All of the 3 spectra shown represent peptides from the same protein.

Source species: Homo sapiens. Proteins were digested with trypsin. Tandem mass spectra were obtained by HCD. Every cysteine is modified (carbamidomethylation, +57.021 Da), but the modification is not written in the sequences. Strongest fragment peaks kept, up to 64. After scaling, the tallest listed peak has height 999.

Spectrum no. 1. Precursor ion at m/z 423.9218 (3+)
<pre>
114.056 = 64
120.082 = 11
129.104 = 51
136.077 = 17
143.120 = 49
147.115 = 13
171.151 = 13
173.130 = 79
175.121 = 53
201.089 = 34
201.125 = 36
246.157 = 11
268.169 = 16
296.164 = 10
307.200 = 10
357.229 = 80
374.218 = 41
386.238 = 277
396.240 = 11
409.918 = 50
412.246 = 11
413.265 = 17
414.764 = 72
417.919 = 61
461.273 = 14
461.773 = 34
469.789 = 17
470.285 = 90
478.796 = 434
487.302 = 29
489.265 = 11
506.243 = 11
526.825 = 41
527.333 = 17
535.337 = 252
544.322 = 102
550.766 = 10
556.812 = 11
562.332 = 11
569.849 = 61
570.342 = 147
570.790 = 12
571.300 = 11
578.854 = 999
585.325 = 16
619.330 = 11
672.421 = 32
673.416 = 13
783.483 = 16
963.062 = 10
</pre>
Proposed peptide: [+42.0106]-ASLQRKGLQAR
Estimated confidence: 99%
Peak assignments: b1 114.056, internal SL-CO 173.130, y1 175.121, b2 201.089, internal SL 201.125, y2 246.157, b3-H2O 296.164, y9 3+ 357.229, y3 374.218, y10 3+ 386.238, internal QRK 413.265, y7 2+ 414.764, prec-H2O 3+ 417.919, y8-NH3 2+ 470.285, y8 2+ 478.796, y4 487.302, y9-NH3 2+ 526.825, y9 2+ 535.337, y5 544.322, y10-H2O 2+ 569.849, y10-NH3 2+ 570.342, y10 2+ 578.854, y6 672.421

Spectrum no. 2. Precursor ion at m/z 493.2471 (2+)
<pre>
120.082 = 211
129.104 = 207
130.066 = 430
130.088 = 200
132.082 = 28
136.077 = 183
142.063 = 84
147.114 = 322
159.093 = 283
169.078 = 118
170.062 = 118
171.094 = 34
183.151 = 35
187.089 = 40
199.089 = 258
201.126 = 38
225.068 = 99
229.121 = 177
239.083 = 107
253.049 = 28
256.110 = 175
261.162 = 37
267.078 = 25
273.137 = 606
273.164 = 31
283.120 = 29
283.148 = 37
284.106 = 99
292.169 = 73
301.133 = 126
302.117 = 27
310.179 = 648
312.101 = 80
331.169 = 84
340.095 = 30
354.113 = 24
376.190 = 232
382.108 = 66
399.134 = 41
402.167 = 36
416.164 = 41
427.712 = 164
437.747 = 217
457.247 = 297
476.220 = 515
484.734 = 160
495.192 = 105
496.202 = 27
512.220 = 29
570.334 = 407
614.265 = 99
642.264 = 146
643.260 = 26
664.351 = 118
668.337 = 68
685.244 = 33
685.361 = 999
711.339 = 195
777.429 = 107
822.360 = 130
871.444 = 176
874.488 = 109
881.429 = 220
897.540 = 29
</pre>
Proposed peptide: NWDLFYK
Estimated confidence: 99%
Peak assignments: Imm-F 120.082, y1-H2O 129.104, y1-NH3 130.088, Imm-Y 136.077, y1 147.114, Imm-W 159.093, internal DL-CO 201.126, internal DL 229.121, internal LF 261.162, a2 273.137, b2-H2O 283.120, b2-NH3 284.106, y2-H2O 292.169, b2 301.133, internal WD 302.117, y2 310.179, internal DLF 376.190, b3-NH3 399.134, b3 416.164, y6-NH3 2+ 427.712, y3 457.247, prec-NH3 2+ 484.734, b4-NH3 512.220, y4 570.334, y5-NH3 668.337, y5 685.361, b6-NH3 822.360, y6 871.444

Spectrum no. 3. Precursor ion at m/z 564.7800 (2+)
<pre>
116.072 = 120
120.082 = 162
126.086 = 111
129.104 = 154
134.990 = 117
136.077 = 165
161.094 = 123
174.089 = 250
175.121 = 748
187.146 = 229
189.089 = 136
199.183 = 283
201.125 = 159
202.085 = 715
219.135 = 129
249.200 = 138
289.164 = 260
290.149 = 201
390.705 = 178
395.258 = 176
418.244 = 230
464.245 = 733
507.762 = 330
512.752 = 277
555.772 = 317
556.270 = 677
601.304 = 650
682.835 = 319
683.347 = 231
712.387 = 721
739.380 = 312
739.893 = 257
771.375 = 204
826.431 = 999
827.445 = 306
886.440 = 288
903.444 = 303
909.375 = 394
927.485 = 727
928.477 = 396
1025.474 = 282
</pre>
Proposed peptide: NSTNFFKDR
Estimated confidence: 99%
Peak assignments: Imm-F 120.082, internal ST-CO 161.094, a2 174.089, y1 175.121, internal ST 189.089, b2 202.085, y2 290.149, y3 418.244, y7 2+ 464.245, y8 2+ 507.762, prec-H2O 2+ 555.772, prec-NH3 2+ 556.270, y5 712.387, y6 826.431, y7 927.485

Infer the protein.
tRNA N(3)-cytidine methyltransferase METTL6 (METTL6, Q8TCB7).

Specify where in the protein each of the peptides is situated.
ASLQRKGLQAR (2-12), NWDLFYK (44-50), NSTNFFKDR (52-60).

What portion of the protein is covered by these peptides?
27 of its 284 residues (10%).